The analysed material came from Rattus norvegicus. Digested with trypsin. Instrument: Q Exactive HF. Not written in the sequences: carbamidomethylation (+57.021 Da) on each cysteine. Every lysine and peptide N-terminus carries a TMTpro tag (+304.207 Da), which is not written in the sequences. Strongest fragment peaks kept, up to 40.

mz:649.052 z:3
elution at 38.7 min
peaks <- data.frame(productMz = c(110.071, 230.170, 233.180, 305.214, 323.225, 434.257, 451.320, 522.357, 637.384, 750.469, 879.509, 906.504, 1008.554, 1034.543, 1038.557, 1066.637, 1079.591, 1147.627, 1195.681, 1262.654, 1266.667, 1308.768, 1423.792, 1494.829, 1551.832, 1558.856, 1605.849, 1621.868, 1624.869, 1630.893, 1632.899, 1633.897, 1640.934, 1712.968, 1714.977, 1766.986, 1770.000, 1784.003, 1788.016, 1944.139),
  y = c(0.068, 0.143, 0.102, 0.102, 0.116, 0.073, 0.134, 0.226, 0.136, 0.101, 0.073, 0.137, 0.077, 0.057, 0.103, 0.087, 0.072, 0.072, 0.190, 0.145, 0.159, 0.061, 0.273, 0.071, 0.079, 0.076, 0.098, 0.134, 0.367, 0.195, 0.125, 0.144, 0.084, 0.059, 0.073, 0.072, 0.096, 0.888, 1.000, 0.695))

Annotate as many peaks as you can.
305.214  cleaved tag
434.257  b1
451.320  y1
522.357  y2
637.384  y3
750.469  y4
879.509  y5
1008.554  y6
1066.637  b4
1079.591  y7
1195.681  b5
1308.768  b6
1423.792  b7
1494.829  b8

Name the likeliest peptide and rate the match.
1) EKAEEIDAK - secure